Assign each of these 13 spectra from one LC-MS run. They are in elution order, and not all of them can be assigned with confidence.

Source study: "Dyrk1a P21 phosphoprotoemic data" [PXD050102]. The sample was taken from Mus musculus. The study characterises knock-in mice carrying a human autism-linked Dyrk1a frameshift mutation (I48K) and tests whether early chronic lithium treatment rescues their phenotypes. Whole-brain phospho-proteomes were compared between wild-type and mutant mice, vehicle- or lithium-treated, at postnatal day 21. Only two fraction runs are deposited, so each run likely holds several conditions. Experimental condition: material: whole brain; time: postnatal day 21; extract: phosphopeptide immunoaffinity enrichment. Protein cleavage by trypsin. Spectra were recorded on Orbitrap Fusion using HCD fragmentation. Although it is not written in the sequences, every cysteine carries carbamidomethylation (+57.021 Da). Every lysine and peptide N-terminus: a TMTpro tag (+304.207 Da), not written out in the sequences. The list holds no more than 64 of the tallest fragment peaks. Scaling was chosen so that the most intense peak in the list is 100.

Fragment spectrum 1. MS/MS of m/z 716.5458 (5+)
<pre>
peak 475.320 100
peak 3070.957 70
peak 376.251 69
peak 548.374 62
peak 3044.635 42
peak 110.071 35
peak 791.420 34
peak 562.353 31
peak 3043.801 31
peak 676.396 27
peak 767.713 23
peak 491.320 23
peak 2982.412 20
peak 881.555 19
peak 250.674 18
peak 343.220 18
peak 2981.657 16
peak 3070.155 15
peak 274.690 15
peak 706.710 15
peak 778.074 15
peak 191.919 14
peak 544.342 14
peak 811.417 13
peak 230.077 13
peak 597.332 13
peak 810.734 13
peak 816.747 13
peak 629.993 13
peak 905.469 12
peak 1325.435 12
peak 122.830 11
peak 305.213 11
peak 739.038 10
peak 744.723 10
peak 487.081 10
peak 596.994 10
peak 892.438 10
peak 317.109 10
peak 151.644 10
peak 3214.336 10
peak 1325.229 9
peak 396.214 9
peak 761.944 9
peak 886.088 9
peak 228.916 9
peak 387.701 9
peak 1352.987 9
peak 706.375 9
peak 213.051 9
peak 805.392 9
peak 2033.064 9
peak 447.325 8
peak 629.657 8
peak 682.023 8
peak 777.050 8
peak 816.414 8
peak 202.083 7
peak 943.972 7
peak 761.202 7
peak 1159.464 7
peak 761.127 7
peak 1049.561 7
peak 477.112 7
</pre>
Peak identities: 548.374 = y2, 274.690 = y2^2, 343.220 = y3^2, 881.555 = y5, 943.972 = y13^2, 629.657 = y13^3, 739.038 = y17^3, 777.050 = y18^3, 810.734 = y19^3, 376.251 = b1, 475.320 = b2, 562.353 = b3, 676.396 = b4, 791.420 = b5, 905.469 = b6, 761.944 = y11-98^2, 544.342 = b3-18, 447.325 = a2, 202.083 = internal SN, 230.077 = internal ND, 317.109 = internal SND, 110.071 = immonium H, 305.213 = tag ion, 629.993 = y13^3 iso1
Proposed sequence: AVSNDNEDTNGDGVHEITSRDS(ph)PVHPK - 0.65; AVSNDNEDTNGDGVHEITS(ph)RDSPVHPK - 0.20; AVSNDNEDTNGDGVHEIT(ph)SRDSPVHPK - 0.10
Positional isomers that this scan does not fully resolve.
Taxon: Mus musculus

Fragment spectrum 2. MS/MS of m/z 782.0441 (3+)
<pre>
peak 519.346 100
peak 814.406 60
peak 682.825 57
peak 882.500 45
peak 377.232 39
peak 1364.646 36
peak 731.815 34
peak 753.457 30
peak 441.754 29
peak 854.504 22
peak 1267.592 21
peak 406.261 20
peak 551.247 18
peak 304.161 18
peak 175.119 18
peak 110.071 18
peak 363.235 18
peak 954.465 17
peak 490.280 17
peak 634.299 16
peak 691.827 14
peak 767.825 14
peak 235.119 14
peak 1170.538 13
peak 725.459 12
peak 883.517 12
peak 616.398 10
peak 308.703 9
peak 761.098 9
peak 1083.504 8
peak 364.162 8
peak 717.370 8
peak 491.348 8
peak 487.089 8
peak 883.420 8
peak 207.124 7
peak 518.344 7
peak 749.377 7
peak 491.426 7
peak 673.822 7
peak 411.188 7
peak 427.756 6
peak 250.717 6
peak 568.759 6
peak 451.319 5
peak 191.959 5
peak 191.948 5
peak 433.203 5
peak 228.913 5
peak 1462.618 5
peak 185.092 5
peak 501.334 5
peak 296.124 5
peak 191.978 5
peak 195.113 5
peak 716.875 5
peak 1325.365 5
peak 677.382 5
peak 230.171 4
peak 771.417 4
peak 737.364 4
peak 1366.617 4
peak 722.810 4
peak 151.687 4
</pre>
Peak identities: 175.119 = y1, 304.161 = y2, 433.203 = y3, 814.406 = y7, 1462.618 = y13, 731.815 = y13^2, 406.261 = b1, 519.346 = b2, 616.398 = b3, 753.457 = b4, 377.232 = b4^2, 882.500 = b5, 441.754 = b5^2, 490.280 = b6^2, 883.420 = y8-98, 954.465 = y9-98, 1083.504 = y10-98, 1170.538 = y11-98, 1267.592 = y12-98, 634.299 = y12-98^2, 1364.646 = y13-98, 682.825 = y13-98^2, 722.810 = y13-18^2, 501.334 = b2-18, 716.875 = b11-98^2, 491.348 = a2, 725.459 = a4, 854.504 = a5, 749.377 = precursor-98^3, 185.092 = internal PS, 195.113 = internal PP, 207.124 = internal PH-28, 235.119 = internal PH, 364.162 = internal PHE, 411.188 = internal EPPS, 110.071 = immonium H, 717.370 = b11-98^2 iso1
Proposed sequence: TLPHEPPSEAS(ph)PGQVEER - 0.99
PTMs: phosphorylation on S11
Taxon: Mus musculus

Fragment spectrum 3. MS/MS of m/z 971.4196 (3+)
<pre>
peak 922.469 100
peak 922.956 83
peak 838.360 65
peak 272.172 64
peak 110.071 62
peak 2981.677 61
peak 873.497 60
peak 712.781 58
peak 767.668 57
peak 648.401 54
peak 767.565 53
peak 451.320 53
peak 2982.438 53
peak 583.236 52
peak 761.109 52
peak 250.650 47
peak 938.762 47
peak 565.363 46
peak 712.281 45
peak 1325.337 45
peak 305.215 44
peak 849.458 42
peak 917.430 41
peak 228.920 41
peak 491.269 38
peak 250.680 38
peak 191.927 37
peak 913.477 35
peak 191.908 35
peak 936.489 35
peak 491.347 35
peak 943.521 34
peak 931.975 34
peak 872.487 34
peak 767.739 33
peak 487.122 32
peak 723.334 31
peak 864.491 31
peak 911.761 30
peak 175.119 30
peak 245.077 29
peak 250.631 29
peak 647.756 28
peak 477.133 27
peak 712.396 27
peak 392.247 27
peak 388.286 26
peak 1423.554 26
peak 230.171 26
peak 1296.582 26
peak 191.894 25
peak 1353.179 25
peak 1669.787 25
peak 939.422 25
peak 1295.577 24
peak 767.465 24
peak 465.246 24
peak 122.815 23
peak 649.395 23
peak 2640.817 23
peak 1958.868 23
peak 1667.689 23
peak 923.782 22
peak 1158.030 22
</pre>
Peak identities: 451.320 = y1, 565.363 = y2, 712.396 = y3, 849.458 = y4, 936.489 = y5, 465.246 = b1, 723.334 = b3, 838.360 = b4, 648.401 = y3-64, 872.487 = y5-64, 1423.554 = b9-98, 938.762 = precursor-98^3, 110.071 = immonium H, 305.215 = tag ion
Proposed sequence: CEEDT(ph)EDEELEAAASHM(ox)NK - 0.99
PTMs: phosphorylation on T5 and oxidation on M17
Taxon: Mus musculus

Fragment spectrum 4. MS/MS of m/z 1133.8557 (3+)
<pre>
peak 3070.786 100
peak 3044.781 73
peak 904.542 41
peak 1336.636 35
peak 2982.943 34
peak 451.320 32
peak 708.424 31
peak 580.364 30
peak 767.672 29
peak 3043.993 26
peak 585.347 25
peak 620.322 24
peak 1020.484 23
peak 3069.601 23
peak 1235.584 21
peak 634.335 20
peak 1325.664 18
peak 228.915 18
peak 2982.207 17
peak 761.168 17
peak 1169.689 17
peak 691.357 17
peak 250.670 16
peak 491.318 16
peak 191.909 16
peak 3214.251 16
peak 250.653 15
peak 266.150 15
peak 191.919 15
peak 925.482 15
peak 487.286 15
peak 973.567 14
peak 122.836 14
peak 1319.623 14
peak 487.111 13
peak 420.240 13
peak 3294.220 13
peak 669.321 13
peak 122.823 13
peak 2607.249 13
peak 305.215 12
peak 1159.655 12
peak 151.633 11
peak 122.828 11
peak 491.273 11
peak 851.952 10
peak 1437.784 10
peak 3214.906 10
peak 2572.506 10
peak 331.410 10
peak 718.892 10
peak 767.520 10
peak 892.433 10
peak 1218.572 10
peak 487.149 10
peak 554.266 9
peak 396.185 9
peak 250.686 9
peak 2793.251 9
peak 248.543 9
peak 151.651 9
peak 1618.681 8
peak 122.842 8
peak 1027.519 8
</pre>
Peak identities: 451.320 = y1, 580.364 = y2, 708.424 = y3, 904.542 = y5, 634.335 = y8^2, 420.240 = b1, 491.273 = b2, 620.322 = b3, 691.357 = b4, 892.433 = b7, 1020.484 = b8, 1235.584 = b10, 1336.636 = b11, 973.567 = y6-98, 487.286 = y6-98^2, 1169.689 = y8-98, 585.347 = y8-98^2, 305.215 = tag ion
Proposed sequence: DAEAGGSQSQTPGSTASS(ph)EPVS(ph)PVQEK - 0.30; DAEAGGSQSQTPGSTAS(ph)SEPVS(ph)PVQEK - 0.30; DAEAGGSQSQTPGS(ph)TASSEPVS(ph)PVQEK - 0.25; DAEAGGSQSQTPGST(ph)ASSEPVS(ph)PVQEK - 0.15
Positional isomers that this scan does not fully resolve.
Taxon: Mus musculus

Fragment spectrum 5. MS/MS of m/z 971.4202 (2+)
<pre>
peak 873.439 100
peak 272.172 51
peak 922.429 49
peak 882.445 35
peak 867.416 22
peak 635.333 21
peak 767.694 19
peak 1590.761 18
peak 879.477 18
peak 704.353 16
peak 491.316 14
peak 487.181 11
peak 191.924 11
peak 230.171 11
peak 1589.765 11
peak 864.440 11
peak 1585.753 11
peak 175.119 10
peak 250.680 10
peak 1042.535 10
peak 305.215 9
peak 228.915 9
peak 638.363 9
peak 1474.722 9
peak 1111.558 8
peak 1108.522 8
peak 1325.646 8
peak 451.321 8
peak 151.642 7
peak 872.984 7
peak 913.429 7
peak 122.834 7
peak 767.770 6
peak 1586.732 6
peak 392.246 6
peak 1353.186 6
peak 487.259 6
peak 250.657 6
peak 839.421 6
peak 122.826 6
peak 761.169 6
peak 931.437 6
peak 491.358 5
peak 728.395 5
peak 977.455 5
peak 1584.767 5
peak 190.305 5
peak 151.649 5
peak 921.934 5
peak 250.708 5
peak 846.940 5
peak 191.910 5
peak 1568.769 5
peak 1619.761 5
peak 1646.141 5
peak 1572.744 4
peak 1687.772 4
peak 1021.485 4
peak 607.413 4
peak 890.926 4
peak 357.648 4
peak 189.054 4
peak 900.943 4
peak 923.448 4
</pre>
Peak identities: 175.119 = y1, 272.172 = y2, 392.246 = b1, 635.333 = b3, 638.363 = y6-98, 1042.535 = y10-98, 704.353 = b4-98, 867.416 = b5-98, 1021.485 = b7-98, 1108.522 = b8-98, 922.429 = precursor-98^2, 305.215 = tag ion
Proposed sequence: SQDS(ph)YPGSPSLS(ph)PR - 0.90; SQDS(ph)YPGSPS(ph)LSPR - 0.10
Positional isomers that this scan does not fully resolve.
PTMs: phosphorylation on S4 and phosphorylation on S12
Taxon: Mus musculus

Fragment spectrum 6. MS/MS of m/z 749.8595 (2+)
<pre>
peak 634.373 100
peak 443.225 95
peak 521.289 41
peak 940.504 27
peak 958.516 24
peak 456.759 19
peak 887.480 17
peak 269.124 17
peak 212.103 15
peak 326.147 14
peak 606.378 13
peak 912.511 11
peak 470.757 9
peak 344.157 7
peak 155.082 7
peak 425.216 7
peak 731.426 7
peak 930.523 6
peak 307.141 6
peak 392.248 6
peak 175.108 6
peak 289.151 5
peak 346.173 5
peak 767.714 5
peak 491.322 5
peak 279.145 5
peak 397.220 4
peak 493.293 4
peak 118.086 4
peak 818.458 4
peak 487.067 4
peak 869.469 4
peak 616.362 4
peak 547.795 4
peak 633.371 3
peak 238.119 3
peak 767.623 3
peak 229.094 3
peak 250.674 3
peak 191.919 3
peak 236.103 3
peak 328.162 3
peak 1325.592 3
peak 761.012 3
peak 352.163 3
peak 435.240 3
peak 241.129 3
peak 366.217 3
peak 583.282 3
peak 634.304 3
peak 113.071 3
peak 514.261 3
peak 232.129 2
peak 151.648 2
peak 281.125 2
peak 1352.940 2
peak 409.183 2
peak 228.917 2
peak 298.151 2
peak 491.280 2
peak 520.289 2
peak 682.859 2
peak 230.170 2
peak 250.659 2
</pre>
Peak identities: 118.086 = y1, 175.108 = y2, 232.129 = y3, 289.151 = y4, 346.173 = y5, 443.225 = y6, 514.261 = y7, 392.248 = b1, 521.289 = b2, 634.373 = b3, 731.426 = b4, 818.458 = b5, 583.282 = y8-98, 616.362 = b3-18, 887.480 = b6-98, 958.516 = b7-98, 493.293 = a2, 606.378 = a3, 155.082 = internal PG, 212.103 = internal PGG, 229.094 = internal GGGG, 269.124 = internal PGGG, 326.147 = internal PGGGG
Proposed sequence: SELPSS(ph)APGGGGV - 0.98
PTMs: phosphorylation on S6
Taxon: Mus musculus

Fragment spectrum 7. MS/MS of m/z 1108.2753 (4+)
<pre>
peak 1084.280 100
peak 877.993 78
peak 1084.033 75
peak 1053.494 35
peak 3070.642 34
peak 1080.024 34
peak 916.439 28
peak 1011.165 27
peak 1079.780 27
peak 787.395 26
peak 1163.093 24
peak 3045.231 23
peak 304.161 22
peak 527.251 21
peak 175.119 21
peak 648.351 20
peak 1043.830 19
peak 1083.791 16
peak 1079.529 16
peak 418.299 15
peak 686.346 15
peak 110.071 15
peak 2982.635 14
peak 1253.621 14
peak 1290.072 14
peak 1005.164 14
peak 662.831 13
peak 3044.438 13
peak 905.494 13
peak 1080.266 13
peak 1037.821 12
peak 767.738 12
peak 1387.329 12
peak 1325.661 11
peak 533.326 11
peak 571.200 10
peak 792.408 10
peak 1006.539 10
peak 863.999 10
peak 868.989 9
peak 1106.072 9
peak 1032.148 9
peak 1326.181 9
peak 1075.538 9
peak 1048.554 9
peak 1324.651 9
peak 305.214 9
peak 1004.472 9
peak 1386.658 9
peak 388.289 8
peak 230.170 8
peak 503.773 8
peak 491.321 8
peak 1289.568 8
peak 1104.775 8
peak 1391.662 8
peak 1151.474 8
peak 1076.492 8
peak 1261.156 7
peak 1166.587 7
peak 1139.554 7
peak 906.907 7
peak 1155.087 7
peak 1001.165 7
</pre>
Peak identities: 175.119 = y1, 304.161 = y2, 1151.474 = y9, 418.299 = b1, 533.326 = b2, 648.351 = b3, 792.408 = b5, 905.494 = b6, 1006.539 = b7, 877.993 = b11^2, 1048.554 = b14^2, 1106.072 = b15^2, 1163.093 = b16^2, 1261.156 = b18^2, 1325.661 = b19^2, 1139.554 = b26^3, 686.346 = y6-98, 787.395 = y7-98, 916.439 = y8-98, 1053.494 = y9-98, 527.251 = y9-98^2, 1166.587 = y10-98, 1253.621 = y11-98, 1324.651 = y12-98, 662.831 = y12-98^2, 1004.472 = y18-98^2, 1289.568 = y23-98^2, 868.989 = b11-18^2, 571.200 = internal PEDDN, 110.071 = immonium H, 305.214 = tag ion, 1290.072 = y23-98^2 iso1
Proposed sequence: IDDGSLTSQTKPEDDNPVENEDASIHETAS(ph)LEER - 0.95
PTMs: phosphorylation on S30
Taxon: Mus musculus

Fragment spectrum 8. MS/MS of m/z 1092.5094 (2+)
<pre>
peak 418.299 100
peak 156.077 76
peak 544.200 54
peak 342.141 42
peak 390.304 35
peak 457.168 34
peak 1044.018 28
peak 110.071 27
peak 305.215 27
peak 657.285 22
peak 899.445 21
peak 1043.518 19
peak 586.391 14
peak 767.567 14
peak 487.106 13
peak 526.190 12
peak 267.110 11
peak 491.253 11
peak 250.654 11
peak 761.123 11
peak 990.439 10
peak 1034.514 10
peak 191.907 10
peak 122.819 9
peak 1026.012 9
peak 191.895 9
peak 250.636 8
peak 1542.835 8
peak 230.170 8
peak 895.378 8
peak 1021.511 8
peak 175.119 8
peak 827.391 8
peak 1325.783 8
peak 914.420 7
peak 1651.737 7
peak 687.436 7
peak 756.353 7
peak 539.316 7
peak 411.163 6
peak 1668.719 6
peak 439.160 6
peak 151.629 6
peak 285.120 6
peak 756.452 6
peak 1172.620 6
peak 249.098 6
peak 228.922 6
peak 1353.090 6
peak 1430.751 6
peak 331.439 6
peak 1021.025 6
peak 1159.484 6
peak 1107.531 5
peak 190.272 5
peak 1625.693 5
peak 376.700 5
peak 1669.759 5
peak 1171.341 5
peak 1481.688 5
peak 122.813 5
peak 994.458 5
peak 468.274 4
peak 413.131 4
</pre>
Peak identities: 156.077 = y1, 285.120 = y2, 342.141 = y3, 457.168 = y4, 544.200 = y5, 657.285 = y6, 756.353 = y7, 827.391 = y8, 914.420 = y9, 418.299 = b1, 586.391 = b3, 687.436 = b4, 267.110 = y2-18, 439.160 = y4-18, 526.190 = y5-18, 756.452 = b5-98, 1172.620 = b9-98, 1542.835 = b13-98, 390.304 = a1, 1043.518 = precursor-98^2, 110.071 = immonium H, 305.215 = tag ion, 1044.018 = precursor-98^2 iso1
Proposed sequence: LPATS(ph)AESESAVISDGEH - 0.75; LPATSAES(ph)ESAVISDGEH - 0.20
Positional isomers that this scan does not fully resolve.
Taxon: Mus musculus

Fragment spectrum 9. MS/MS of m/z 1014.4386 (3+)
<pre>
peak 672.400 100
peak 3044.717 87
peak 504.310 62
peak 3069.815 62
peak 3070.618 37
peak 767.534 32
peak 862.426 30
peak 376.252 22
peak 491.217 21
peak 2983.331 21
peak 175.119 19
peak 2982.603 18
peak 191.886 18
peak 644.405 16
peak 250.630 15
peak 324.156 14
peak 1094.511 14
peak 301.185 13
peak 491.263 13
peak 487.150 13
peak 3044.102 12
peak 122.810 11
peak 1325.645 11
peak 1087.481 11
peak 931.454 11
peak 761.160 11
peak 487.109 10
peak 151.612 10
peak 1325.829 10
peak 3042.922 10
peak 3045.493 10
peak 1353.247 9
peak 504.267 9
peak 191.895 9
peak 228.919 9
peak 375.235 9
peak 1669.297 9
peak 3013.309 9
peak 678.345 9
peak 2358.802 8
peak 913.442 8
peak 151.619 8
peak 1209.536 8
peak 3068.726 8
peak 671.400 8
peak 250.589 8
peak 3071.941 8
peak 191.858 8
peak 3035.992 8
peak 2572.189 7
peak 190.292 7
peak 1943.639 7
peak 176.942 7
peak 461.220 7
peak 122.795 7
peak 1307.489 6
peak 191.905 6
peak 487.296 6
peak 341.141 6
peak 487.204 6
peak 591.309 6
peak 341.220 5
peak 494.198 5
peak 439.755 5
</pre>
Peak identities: 175.119 = y1, 375.235 = y3, 591.309 = y5, 678.345 = y6, 862.426 = y8, 376.252 = b1, 504.310 = b2, 672.400 = b4, 931.454 = y9-98, 1094.511 = y10-98, 1209.536 = y11-98, 644.405 = a4, 324.156 = internal PPE
Proposed sequence: AQPAPPELNS(ph)ESEDYS(ph)PSSSETVR - 0.45; AQPAPPELNSES(ph)EDYS(ph)PSSSETVR - 0.45
Positional isomers that this scan does not fully resolve.
Taxon: Mus musculus

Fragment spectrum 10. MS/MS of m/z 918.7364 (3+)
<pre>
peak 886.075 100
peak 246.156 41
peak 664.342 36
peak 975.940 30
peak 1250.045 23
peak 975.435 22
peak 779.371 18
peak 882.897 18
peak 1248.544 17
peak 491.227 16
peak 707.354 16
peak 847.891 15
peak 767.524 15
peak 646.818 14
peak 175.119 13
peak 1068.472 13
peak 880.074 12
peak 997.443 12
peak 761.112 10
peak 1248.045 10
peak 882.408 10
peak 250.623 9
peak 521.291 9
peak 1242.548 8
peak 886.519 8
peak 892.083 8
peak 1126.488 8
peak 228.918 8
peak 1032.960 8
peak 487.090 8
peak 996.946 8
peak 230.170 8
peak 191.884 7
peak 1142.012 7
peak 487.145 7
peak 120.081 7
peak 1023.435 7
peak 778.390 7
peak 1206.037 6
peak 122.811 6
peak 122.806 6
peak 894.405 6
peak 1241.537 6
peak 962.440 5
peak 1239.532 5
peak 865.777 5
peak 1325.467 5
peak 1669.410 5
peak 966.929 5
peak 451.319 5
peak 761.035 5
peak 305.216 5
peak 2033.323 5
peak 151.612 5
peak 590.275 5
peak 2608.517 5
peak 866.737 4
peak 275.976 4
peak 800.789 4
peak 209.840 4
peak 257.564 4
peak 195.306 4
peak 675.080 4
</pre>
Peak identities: 175.119 = y1, 246.156 = y2, 664.342 = y6, 779.371 = y7, 894.405 = y8, 1023.435 = y9, 590.275 = y10^2, 646.818 = y11^2, 847.891 = y14^2, 521.291 = b2, 707.354 = b4, 778.390 = b5, 882.408 = y15-98^2, 975.435 = y17-98^2, 1032.960 = y18-98^2, 1068.472 = y19-98^2, 962.440 = b7-98, 996.946 = b15-98^2, 1206.037 = b19-98^2, 886.075 = precursor-98^3, 120.081 = immonium F, 305.216 = tag ion, 975.940 = y17-98^2 iso1, 997.443 = b15-98^2 iso1
Proposed sequence: TDADADS(ph)WSEIREDDAAFEAR - 0.98
PTMs: phosphorylation on S7
Taxon: Mus musculus

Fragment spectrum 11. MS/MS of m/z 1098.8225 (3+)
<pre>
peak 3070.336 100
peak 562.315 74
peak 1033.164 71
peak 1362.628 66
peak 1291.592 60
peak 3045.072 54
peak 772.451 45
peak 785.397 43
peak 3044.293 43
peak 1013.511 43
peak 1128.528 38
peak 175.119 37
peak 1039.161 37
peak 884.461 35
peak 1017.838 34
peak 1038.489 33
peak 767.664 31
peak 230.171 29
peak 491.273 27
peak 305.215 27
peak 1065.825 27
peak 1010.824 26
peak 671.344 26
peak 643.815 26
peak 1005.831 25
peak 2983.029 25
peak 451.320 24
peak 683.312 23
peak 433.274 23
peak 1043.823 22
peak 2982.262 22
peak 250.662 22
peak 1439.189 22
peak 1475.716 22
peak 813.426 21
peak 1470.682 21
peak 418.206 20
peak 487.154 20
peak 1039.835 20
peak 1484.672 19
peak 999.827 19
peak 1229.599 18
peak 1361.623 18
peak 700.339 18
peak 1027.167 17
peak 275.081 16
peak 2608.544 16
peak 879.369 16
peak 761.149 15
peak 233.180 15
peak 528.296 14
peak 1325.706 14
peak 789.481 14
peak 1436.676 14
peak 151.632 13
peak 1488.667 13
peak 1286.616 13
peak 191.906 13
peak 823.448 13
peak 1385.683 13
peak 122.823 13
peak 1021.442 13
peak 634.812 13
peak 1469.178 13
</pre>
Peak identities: 175.119 = y1, 418.206 = y3, 1021.442 = y8, 789.481 = b5, 528.296 = b7^2, 671.344 = b10^2, 785.397 = b12^2, 772.451 = b5-17, 1128.528 = b18-18^2, 305.215 = tag ion
Proposed sequence: LLNGSHENGDLDPTS(ph)PLENTDCIQDR - 0.80; LLNGSHENGDLDPT(ph)SPLENTDCIQDR - 0.05; anything else - 0.15
Positional isomers that this scan does not fully resolve.
Taxon: Mus musculus

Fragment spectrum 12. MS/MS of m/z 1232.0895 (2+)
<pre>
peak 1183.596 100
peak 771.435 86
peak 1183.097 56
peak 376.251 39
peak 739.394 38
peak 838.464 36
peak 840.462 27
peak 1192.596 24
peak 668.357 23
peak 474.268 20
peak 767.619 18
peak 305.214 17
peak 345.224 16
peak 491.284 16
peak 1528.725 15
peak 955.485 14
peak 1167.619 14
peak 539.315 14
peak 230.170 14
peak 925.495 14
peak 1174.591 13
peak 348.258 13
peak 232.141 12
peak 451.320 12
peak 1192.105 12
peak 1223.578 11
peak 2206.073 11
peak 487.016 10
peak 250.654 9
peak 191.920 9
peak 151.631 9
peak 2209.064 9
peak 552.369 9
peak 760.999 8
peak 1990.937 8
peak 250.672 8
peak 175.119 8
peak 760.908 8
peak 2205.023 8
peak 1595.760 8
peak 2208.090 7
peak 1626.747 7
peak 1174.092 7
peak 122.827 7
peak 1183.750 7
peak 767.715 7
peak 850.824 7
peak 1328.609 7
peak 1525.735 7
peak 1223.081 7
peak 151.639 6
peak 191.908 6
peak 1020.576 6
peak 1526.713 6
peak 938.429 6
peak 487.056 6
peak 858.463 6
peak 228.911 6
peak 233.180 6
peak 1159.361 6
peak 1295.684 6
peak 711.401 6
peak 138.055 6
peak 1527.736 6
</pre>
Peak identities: 175.119 = y1, 232.141 = y2, 345.224 = y3, 474.268 = y4, 771.435 = y7, 938.429 = y8, 376.251 = b1, 539.315 = b2, 668.357 = b3, 739.394 = b4, 838.464 = b5, 925.495 = b6, 1167.619 = b8, 1295.684 = b9, 1525.735 = b11, 840.462 = y8-98, 955.485 = y9-98, 1527.736 = y14-98, 1020.576 = b7-18, 348.258 = a1, 711.401 = a4, 1183.097 = precursor-98^2, 1223.081 = precursor-18^2, 1223.578 = precursor-17^2, 305.214 = tag ion, 1183.596 = precursor-98^2 iso1
Proposed sequence: AYEAVSIEQDDS(ph)PSLELGR - 0.99
PTMs: phosphorylation on S12
Taxon: Mus musculus

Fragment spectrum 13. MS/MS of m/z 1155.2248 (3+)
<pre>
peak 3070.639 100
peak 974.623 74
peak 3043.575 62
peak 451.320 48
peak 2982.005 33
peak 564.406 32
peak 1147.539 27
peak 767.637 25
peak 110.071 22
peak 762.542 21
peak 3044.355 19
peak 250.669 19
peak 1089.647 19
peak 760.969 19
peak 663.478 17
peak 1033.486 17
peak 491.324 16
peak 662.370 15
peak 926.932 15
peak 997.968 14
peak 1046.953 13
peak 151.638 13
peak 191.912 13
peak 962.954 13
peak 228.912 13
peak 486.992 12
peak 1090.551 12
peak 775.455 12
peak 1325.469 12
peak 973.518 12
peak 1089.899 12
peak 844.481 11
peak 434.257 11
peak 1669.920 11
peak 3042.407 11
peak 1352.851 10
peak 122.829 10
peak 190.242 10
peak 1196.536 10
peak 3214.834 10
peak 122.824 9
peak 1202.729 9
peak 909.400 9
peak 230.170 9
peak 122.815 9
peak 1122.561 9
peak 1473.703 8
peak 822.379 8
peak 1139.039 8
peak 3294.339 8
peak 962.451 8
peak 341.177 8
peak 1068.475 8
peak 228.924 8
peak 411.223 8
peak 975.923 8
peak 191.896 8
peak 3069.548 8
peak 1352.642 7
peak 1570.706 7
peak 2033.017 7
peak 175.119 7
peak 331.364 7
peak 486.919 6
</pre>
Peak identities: 451.320 = y1, 564.406 = y2, 663.478 = y3, 762.542 = y4, 974.623 = y6, 1089.647 = y7, 1202.729 = y8, 434.257 = b1, 662.370 = b3, 775.455 = b4, 844.481 = b5-98, 973.518 = b6-98, 975.923 = b14-98^2, 1046.953 = b16-98^2, 1196.536 = b19-98^2, 1122.561 = precursor-98^3, 411.223 = internal PDVV, 110.071 = immonium H
Proposed sequence: EEVLS(ph)ES(ph)ETEAHQDAAALDPDVVIK - 0.65; EEVLS(ph)ESET(ph)EAHQDAAALDPDVVIK - 0.25; EEVLSES(ph)ET(ph)EAHQDAAALDPDVVIK - 0.10
Positional isomers that this scan does not fully resolve.
Taxon: Mus musculus